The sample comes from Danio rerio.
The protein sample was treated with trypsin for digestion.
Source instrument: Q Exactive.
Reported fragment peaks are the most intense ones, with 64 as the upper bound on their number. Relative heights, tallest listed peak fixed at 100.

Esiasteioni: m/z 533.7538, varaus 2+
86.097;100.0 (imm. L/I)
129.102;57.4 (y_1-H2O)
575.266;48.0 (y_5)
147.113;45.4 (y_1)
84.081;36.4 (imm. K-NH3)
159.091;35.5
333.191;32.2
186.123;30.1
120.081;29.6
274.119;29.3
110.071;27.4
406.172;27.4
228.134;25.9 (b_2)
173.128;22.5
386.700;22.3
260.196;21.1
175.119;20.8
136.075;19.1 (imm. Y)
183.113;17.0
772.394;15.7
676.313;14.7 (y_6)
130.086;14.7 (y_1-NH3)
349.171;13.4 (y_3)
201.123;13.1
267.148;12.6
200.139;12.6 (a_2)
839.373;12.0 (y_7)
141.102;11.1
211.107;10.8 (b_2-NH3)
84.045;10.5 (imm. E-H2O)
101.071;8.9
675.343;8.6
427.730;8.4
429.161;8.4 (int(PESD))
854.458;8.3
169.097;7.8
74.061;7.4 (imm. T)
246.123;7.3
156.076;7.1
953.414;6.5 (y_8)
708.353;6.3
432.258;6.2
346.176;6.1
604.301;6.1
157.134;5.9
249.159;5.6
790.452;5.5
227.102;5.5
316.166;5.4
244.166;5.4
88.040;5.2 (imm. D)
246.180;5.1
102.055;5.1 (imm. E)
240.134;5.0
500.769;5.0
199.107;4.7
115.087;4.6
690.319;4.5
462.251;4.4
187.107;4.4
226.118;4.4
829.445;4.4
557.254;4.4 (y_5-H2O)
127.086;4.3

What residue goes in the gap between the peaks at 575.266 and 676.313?
Subtraction gives 101.047, which matches the residue mass of threonine (T) (101.048).

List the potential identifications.
#1 LNYTPESDK [probable]

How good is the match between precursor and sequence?
The expected m/z is 533.7562, making the error -4.5 ppm.

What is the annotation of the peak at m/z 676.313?
m/z 676.313 is assigned as y_6, that is, the last 6 residues (TPESDK), charge 1+.

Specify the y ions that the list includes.
y1, y3, y5, y6, y7 and y8.